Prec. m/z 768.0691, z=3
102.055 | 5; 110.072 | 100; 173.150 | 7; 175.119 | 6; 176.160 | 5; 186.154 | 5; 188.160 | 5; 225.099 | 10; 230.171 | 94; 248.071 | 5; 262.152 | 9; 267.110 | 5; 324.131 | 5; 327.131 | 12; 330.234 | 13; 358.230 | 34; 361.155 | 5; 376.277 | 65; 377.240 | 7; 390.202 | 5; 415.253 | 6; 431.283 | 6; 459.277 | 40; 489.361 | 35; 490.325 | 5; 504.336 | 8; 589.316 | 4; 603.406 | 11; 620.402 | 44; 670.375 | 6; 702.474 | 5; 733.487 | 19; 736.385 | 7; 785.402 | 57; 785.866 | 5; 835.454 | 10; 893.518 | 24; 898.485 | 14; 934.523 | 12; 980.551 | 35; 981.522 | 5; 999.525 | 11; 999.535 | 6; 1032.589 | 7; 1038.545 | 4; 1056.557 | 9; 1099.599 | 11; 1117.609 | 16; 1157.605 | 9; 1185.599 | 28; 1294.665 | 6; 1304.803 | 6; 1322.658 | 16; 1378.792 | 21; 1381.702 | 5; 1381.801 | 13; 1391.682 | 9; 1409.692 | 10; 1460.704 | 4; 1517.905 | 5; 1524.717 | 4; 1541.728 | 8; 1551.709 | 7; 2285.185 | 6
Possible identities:
- (tmt)-QTPNDLTGEHSC(cam)IMLK(tmt)	0.99
Mods: a TMT 6/10/11-plex tag on the N-terminus, carbamidomethylation on C12 and a TMT 6/10/11-plex tag on K16
Chemical formula: C92[13C]8H166N24[15N]2O31S2
Calculated monoisotopic mass: 2301.1863 Da
Backbone bonds with an ion: 14 of 15
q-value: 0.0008
Protein match: RNA cytidine acetyltransferase (NAT10, Q9H0A0)
Species: Homo sapiens
Measured neutral mass: 2301.185 Da
Fragment ions: [(376.277, "y1 +K(tmt)"), (489.361, "y2 +L"), (620.402, "y3 +M"), (733.487, "y4 +I"), (893.518, "y5 +C(cam)"), (980.551, "y6 +S"), (1117.609, "y7 +H"), (358.230, "b1 +(tmt)-Q"), (459.277, "b2 +T"), (670.375, "b4 +PN"), (785.402, "b5 +D"), (898.485, "b6 +L"), (999.535, "b7 +T"), (1056.557, "b8 +G"), (1185.599, "b9 +E"), (1322.658, "b10 +H"), (1409.692, "b11 +S"), (1099.599, "y7-H2O"), (981.522, "b7-H2O"), (1038.545, "b8-H2O"), (1391.682, "b11-H2O"), (1551.709, "b12-H2O"), (330.234, "a1"), (431.283, "a2"), (1157.605, "a9"), (1294.665, "a10"), (1381.702, "a11"), (225.099, "int(HS)"), (248.071, "int(SC(cam))"), (267.110, "int(EH)"), (324.131, "int(GEH)"), (327.131, "int(PND)"), (361.155, "int(SC(cam)I)"), (102.055, "E immonium"), (110.072, "H immonium"), (230.171, "cleaved tag")]

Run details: Organism of origin: Homo sapiens. Conditions of this sample: strain: iPSC line with NKX2-1 GFP and SFTPC tdTomato reporters; material: iPSC-derived alveolar epithelial type 2 cells; genotype: doxycycline-inducible KRAS G12D in AAVS1; extract: whole proteome; tmt mix: doxycycline vs vehicle. Protein digestion was performed with trypsin. Spectrometer: Q Exactive HF-X. Multiply charged fragments may be listed at their singly charged m/z, since the data were charge-deconvoluted.